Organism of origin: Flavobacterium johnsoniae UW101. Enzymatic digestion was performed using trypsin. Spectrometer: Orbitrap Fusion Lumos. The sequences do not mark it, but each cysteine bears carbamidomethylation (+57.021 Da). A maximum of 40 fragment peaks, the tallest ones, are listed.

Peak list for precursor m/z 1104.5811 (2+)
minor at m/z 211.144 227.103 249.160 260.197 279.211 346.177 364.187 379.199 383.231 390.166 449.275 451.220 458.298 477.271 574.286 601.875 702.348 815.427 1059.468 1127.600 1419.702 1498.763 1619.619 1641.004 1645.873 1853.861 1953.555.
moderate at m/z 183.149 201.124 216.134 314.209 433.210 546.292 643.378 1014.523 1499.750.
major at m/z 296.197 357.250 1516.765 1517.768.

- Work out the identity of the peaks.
  y2 +IK (260.197) | y3 +P (357.250) | y4 +T (458.298) | y6 +NA (643.378) | y8 +GD (815.427) | y10 +AQ (1014.523) | y11 +L (1127.600) | y13 +EY (1419.702) | y14 +P (1516.765) | b2 +IS (201.124) | b3 +L (314.209) | b4 +Y (477.271) | y14-H2O (1498.763) | y14-NH3 (1499.750) | b3-H2O (296.197) | b5-H2O (546.292) | a4 (449.275) | internal PI-CO (183.149) | internal PI (211.144) | internal SK (216.134) | internal PE (227.103) | internal SLY-H2O (346.177) | internal SLY (364.187) | internal YSK (379.199) | internal ATPI (383.231) | internal PEY (390.166) | internal SLYS (451.220) | internal PEYLA (574.286) | internal PEYLAQ (702.348) | y14 M+1 (1517.768)

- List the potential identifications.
  ISLYSKPEYLAQGDNATPIK
Certainty: near certain
Not ruled out: n/a

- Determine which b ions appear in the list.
  b2, b3 and b4.

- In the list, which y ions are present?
  y2, y3, y4, y6, y8, y10, y11, y13 and y14.